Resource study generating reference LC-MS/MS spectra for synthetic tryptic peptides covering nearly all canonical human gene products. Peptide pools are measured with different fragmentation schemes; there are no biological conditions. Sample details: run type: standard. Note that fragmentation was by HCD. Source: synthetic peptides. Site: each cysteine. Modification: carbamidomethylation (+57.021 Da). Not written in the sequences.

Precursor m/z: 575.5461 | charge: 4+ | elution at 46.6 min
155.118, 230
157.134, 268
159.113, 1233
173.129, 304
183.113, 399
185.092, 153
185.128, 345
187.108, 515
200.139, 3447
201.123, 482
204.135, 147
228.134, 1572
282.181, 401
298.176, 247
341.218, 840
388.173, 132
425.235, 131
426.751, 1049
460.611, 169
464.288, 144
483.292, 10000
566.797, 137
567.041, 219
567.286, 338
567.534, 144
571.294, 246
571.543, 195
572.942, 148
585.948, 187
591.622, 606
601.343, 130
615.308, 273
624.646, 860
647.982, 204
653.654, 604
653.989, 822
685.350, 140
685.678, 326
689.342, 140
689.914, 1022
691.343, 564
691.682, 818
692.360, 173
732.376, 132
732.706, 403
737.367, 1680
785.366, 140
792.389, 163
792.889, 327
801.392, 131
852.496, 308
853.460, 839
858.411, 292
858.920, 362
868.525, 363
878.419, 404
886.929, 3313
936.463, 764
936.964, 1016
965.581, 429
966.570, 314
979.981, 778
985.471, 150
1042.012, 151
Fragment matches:
  204.135 y2+
  159.113 y3++
  464.288 y4+
  601.343 y5+
  201.123 y5+++
  425.235 y7++
  615.308 y10++
  737.367 y12++
  801.392 y13++
  858.411 y14++
  886.929 y15++
  591.622 y15+++
  936.463 y16++
  624.646 y16+++
  979.981 y17++
  653.654 y17+++
  691.343 y18+++
  228.134 b2+
  341.218 b3+
  187.108 y2-NH3+
  792.389 y13-H2O++
  792.889 y13-NH3++
  878.419 y15-NH3++
  200.139 a2+
  571.294 prec-NH3++++
  571.543 prec-NH3++++ 13C
  653.989 y17+++ 13C
  691.682 y18+++ 13C
  858.920 y14++ 13C
  936.964 y16++ 13C
Match: NLLSVGNQPFHQDTFHFLGK (0.99)
Modifications: none | Chemical formula: C106H155N29O29 | Calculated monoisotopic mass: 2298.1546 Da | Error: +0.3 ppm | Explained intensity: 53% | Bond coverage: 13 of 19 | Observed mass: 2298.155 Da | Stretches of unproven order: N1-L2, P9-F10, H11-D13, T14-F15, G19-K20